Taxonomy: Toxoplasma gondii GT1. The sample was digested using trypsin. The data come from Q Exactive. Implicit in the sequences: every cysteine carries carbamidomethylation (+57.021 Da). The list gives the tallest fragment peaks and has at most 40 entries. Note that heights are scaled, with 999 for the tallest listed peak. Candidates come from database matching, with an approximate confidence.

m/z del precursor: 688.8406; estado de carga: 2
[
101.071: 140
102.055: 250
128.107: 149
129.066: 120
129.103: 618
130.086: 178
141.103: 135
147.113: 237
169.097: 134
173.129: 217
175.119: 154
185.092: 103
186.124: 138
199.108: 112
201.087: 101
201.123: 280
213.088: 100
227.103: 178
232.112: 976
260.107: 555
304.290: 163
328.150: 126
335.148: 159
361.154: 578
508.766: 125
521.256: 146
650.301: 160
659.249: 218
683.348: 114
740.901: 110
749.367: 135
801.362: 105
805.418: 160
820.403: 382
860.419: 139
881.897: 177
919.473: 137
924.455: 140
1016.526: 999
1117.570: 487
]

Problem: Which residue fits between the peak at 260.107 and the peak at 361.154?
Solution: Here the gap is 101.047, a match for threonine (T) with its residue mass of 101.048.

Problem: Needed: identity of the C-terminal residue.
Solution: Lysine (K)

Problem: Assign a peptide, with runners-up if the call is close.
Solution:
- CVTPVAVETGSEK	99%

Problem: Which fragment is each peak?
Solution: y10+ at 1016.526, a2+ at 232.112, y1-H2O+ at 129.103, b3+ at 361.154, b2+ at 260.107, y11+ at 1117.570, y8+ at 820.403, int VT at 201.123, immonium E at 102.055, y1+ at 147.113, int VT-CO at 173.129, y1-NH3+ at 130.086, y6+ at 650.301, y5+ at 521.256, y9+ at 919.473, y7+ at 749.367, y10++ at 508.766, int TP at 199.108

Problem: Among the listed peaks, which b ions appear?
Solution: b2 and b3.

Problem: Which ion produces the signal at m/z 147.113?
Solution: The peak at m/z 147.113 is y1+: the last residue (K), charge 1+.

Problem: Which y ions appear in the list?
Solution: y1, y5, y6, y7, y8, y9, y10 and y11.